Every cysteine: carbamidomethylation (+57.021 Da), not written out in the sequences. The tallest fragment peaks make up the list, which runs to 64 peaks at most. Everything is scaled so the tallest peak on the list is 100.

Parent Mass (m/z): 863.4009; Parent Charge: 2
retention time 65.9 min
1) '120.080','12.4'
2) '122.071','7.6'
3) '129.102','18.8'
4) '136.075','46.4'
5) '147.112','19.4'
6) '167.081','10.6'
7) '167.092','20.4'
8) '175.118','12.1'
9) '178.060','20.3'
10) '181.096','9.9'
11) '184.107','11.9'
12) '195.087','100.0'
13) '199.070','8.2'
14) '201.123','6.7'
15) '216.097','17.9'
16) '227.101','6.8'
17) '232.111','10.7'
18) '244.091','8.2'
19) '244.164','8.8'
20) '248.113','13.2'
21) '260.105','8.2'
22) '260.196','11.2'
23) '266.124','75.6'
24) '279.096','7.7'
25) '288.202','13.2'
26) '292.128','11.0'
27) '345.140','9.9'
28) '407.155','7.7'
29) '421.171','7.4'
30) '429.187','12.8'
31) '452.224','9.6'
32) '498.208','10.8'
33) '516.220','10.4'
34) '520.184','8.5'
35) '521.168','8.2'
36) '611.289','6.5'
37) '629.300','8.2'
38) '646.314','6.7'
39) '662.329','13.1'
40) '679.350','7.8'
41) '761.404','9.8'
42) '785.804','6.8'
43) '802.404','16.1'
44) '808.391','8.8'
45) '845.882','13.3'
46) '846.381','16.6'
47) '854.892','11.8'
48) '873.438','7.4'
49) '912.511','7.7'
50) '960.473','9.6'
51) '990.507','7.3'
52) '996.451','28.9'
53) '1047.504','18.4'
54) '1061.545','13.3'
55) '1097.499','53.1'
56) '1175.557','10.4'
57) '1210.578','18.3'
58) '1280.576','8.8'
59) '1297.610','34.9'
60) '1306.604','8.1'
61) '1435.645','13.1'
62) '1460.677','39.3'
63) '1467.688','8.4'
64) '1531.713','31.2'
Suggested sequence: GHAYSITGMEQVNYR (prob. 0.99)
PTMs: none
Formula: C74H112N22O24S
Calculated monoisotopic mass: 1724.7941 Da
Measured neutral mass: 1724.787 Da
Order not shown by the fragments: G1-H2, G8-M9, Q11-V12, N13-Y14
Explained peaks: 175.118 is y1 +R | 452.224 is y3 +NY | 679.350 is y5 +QV | 808.391 is y6 +E | 996.451 is y8 +GM | 1097.499 is y9 +T | 1210.578 is y10 +I | 1297.610 is y11 +S | 1460.677 is y12 +Y | 1531.713 is y13 +A | 195.087 is b2 +GH | 266.124 is b3 +A | 429.187 is b4 +Y | 516.220 is b5 +S | 629.300 is b6 +I | 662.329 is y5-NH3 | 248.113 is b3-H2O | 498.208 is b5-H2O | 611.289 is b6-H2O | 167.092 is a2 | 854.892 is prec-NH3^2 | 201.123 is internal SI | 136.075 is immonium Y

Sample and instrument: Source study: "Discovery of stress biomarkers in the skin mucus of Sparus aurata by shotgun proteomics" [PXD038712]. The sample comes from Sparus aurata. Conditions of this sample: material: skin mucus; treatment: hypoxia. The protease here was trypsin. Data acquired on Q Exactive.